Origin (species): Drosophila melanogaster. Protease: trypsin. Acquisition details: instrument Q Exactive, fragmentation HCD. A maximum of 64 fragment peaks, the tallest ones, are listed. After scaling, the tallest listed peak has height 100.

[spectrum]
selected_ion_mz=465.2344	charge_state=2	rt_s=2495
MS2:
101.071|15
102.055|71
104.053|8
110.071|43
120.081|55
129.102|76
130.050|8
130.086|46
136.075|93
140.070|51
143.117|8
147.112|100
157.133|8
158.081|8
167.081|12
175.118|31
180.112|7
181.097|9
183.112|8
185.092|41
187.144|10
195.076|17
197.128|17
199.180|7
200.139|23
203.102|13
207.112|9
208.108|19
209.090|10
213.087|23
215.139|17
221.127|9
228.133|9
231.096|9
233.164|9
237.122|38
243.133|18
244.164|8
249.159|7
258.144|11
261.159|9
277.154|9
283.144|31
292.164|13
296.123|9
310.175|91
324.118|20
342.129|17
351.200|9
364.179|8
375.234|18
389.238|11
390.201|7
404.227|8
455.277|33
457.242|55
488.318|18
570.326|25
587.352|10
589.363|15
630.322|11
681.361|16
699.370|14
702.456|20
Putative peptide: unknown
Observed mass: 928.454 Da